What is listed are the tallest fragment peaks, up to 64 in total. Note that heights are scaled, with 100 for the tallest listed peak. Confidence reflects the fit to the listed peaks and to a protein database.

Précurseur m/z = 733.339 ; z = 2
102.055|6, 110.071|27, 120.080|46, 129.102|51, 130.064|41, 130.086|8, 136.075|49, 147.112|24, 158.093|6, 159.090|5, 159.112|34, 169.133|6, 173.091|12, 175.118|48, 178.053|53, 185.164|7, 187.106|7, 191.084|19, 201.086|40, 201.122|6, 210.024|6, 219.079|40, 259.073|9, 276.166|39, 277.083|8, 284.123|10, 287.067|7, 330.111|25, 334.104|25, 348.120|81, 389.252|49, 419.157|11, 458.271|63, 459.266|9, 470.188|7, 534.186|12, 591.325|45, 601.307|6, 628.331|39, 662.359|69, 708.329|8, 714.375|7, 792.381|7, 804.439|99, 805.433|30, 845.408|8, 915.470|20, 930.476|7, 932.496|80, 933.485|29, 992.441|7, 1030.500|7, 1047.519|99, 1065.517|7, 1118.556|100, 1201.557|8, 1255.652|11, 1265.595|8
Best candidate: AEM(ox)ADQASAWLTR (confidence 98%)
Elemental formula: C61H96N18O22S | Calculated monoisotopic mass: 1464.6667 Da | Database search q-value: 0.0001 | Organism: Homo sapiens
Explained peaks:
* 102.055 = Imm-E
* 158.093 = y1-NH3
* 159.090 = Imm-W
* 173.091 = a2
* 175.118 = y1
* 191.084 = M(ox)A-CO internal
* 201.086 = b2
* 219.079 = M(ox)A internal
* 259.073 = EM(ox)-H2O internal
* 276.166 = y2
* 277.083 = EM(ox) internal
* 284.123 = b3-CH4SO
* 330.111 = b3-H2O
* 334.104 = M(ox)AD internal
* 348.120 = b3
* 389.252 = y3
* 419.157 = b4
* 470.188 = b5-CH4SO
* 534.186 = b5
* 804.439 = y7
* 915.470 = y8-NH3
* 932.496 = y8
* 1030.500 = y9-NH3
* 1047.519 = y9
* 1118.556 = y10
* 1265.595 = y11

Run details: The biological source of the sample is Homo sapiens. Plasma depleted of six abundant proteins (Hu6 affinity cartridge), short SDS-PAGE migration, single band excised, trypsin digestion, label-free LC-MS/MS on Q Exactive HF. The sample: material: depleted plasma; time: baseline; treatment: none (pre-treatment); clinical group: axial spondyloarthritis, non-responder. The proteins were cleaved with trypsin. The measurements were made on Q Exactive HF.